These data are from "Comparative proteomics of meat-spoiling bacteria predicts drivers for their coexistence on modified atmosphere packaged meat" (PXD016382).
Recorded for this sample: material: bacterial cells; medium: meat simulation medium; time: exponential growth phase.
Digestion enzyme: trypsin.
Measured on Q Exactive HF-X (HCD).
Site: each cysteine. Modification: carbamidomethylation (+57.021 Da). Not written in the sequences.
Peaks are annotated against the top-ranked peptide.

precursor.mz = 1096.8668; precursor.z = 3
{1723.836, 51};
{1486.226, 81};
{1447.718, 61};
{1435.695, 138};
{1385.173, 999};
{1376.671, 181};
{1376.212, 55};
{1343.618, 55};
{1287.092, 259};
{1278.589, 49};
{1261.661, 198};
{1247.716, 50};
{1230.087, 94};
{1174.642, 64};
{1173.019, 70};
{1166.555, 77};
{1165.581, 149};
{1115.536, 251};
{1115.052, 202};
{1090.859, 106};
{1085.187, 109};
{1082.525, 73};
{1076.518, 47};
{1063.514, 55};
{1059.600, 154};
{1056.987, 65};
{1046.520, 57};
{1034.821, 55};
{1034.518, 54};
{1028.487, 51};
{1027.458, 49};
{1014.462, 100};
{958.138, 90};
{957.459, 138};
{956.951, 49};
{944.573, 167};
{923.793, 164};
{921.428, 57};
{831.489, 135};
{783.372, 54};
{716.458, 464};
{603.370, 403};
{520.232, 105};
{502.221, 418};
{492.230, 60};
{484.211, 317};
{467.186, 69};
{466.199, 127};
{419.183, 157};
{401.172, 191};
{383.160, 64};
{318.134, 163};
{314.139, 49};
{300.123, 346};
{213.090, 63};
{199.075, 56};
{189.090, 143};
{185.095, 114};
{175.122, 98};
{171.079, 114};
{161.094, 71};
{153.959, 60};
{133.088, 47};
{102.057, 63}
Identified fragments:
1385.173 y24++
716.458 y6+
502.221 b5-H2O+
603.370 y5+
300.123 b3-H2O+
1287.092 y22++
1115.052 y19++
1261.661 y11+
401.172 b4-H2O+
1376.671 y12+
944.573 y8+
318.134 b3+
419.183 b4+
1059.600 y9+
1165.581 y20++
189.090 b2+
1435.695 y25++
831.489 y7+
171.079 b2-H2O+
1090.859 precursor-H2O+++
520.232 b5+
1014.462 b18++
175.122 y1+
1230.087 y21++
1486.226 y26++
161.094 a2+
1173.019 b21++
1174.642 y10+
102.057 Imm-E
1447.718 y13+
921.428 b16++
1343.618 b24++
783.372 b14++
1723.836 y15+
956.951 b17++
1278.589 y22-NH3++
Interpretation: TSETTPVNETPRHDFEADSDDLDIPAFLR (almost certain, 99%)
Calculated monoisotopic mass: 3287.5218 Da
Mass error: +17.2 ppm
Bonds covered: 19 of 28
From protein: Cell division protein FtsZ (ftsZ, A0A1D2K4K9)
Position in protein: 342-370
Protein's organism: Brochothrix thermosphacta
Measured neutral mass: 3287.579 Da
Residues whose order the peaks leave open: T1-S2, P6-V7, P11-D14, F15-E16, P25-L28